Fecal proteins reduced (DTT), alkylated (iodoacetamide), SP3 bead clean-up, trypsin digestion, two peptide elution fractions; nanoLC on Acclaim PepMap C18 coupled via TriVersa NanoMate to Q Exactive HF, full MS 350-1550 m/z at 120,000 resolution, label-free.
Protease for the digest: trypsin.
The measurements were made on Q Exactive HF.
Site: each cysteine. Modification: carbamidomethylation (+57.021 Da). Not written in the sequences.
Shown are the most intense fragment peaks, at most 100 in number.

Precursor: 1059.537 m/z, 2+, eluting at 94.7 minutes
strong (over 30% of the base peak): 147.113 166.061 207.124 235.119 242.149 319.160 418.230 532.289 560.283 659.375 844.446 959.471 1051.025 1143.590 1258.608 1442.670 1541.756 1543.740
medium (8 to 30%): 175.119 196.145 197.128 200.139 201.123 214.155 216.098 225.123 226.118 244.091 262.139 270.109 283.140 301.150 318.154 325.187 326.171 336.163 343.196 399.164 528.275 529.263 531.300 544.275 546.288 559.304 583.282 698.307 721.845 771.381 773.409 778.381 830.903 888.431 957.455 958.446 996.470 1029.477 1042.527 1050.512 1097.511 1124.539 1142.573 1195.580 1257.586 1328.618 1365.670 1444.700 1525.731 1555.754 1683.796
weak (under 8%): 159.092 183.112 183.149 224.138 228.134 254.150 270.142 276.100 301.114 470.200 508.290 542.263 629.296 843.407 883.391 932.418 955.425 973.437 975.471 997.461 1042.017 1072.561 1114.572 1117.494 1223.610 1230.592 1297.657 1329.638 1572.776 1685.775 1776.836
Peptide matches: {"QLTPHPWDALDANLQVGDK": 0.99}
Modified residues: none; Measured neutral mass: 2117.059 Da
Labelled peaks: {"internal PH": 235.119, "y14": 1541.756, "y3": 319.160, "internal PH-CO": 207.124, "y4": 418.230, "b5-NH3": 560.283, "prec-NH3++": 1051.025, "b2": 242.149, "y8": 844.446, "y1": 147.113, "y11": 1143.590, "b13-NH3": 1442.670, "y12": 1258.608, "y9": 959.471, "y6": 659.375, "b5-H2O": 559.304, "y5-NH3": 529.263, "y5": 546.288, "b9-NH3": 1029.477, "b8-NH3": 958.446, "b11-NH3": 1257.586, "internal PWD": 399.164, "a2": 214.155, "y15-H2O++": 830.903, "b3-H2O": 325.187, "b3": 343.196, "b13-NH3++": 721.845, "y2": 262.139, "b15-NH3": 1683.796, "y13": 1444.700, "y7": 773.409, "b12-NH3": 1328.618, "prec-H2O++": 1050.512, "b10-NH3": 1142.573, "y16++": 888.431, "b14-NH3++": 778.381, "b2-NH3": 225.123, "internal TPH": 336.163, "b14-NH3": 1555.754, "b8-H2O": 957.455, "internal PWDAL": 583.282, "internal NL-CO": 200.139, "internal PWDALD": 698.307, "internal TPH-H2O": 318.154, "b3-NH3": 326.171, "y3-H2O": 301.150, "y5-H2O": 528.275, "y14++": 771.381, "internal PWDA": 470.200, "b7-NH3": 843.407, "y10": 1072.561, "internal DAN": 301.114, "internal NL": 228.134, "b11-NH3++": 629.296, "imm(W)": 159.092, "b14": 1572.776, "b2-H2O": 224.138, "b8": 975.471}